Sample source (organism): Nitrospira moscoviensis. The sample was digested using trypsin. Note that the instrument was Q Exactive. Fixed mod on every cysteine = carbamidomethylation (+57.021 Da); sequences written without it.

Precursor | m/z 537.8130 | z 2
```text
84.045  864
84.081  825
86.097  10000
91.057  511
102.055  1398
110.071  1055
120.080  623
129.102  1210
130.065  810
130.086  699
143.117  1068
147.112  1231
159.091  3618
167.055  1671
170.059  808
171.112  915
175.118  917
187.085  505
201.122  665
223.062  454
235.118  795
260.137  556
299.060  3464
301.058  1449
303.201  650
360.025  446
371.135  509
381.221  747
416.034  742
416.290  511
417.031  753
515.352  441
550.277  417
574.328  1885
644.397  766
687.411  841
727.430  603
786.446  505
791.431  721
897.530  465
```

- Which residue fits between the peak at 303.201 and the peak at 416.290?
  Gap 113.089: leucine or isoleucine (L/I), residue mass 113.084.

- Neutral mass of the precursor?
  1073.611 Da, found by subtracting 1.00728 from the m/z and multiplying the difference by 2.

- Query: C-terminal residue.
  Lysine, i.e. K.

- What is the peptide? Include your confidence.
  LGLM[Oxidation]EVLGVK
Certainty: high, 99%
Lower-ranked matches: none found

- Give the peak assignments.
  y_1+ = 147.112; y_3+ = 303.201; y_4+ = 416.290; y_5+ = 515.352; y_6+ = 644.397; y_7+ = 791.431; b_2+ = 171.112; y_1-H2O+ = 129.102; y_1-NH3+ = 130.086; y_7-CH4SO+ = 727.430; y_9-CH4SO+ = 897.530; a_2+ = 143.117; imm(E-H2O) = 84.045; imm(K-NH3) = 84.081; imm(L/I) = 86.097; imm(E) = 102.055